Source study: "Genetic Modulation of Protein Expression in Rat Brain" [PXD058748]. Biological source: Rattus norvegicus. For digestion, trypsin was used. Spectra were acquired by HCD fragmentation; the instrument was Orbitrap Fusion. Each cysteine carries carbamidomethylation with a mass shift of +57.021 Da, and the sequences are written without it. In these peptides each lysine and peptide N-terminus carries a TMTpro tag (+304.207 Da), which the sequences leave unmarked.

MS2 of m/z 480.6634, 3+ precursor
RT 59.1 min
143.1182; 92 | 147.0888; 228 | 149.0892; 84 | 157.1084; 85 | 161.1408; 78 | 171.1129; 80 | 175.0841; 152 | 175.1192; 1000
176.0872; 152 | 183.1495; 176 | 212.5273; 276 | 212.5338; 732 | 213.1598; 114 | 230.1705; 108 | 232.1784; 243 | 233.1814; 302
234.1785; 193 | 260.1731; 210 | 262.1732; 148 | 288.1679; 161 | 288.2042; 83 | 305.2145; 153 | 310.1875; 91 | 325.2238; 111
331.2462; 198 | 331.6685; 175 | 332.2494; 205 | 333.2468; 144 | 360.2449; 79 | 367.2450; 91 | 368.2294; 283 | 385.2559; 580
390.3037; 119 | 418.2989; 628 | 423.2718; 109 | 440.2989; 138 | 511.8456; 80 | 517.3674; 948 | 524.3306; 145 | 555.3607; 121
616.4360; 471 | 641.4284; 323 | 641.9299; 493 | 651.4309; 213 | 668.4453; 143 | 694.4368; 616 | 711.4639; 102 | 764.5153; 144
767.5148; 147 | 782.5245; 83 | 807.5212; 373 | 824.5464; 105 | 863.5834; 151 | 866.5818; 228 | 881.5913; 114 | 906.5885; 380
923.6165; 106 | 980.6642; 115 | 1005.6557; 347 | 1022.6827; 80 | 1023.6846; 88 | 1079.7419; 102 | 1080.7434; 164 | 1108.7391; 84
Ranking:
#1 LVVLGIRPIR (prob. 99%)
Modifications: only the fixed ones; Precursor error: +0.8 ppm; Backbone bonds with an ion: 7 of 9; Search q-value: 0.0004; Protein's organism: Rattus norvegicus; Order not shown by the fragments: G5-R7
Annotated peaks: 175.1192: y1, 517.3674: b2, 418.2989: b1, 694.4368: y6-NH3, 385.2559: y3, 616.4360: b3, 906.5885: y8-NH3, 807.5212: y7-NH3, 1005.6557: y9-NH3, 368.2294: y3-NH3, 305.2145: cleaved tag, 524.3306: y4-NH3, 440.2989: int. LGIR, 390.3037: a1, 213.1598: int. VL, 923.6165: y8, 824.5464: y7, 711.4639: y6, 143.1182: int. LG-CO, 367.2450: y3-H2O, 1023.6846: y9 M+1, 157.1084: y1-H2O, 288.2042: y2, 171.1129: int. LG, 1022.6827: y9, 511.8456: y9 2+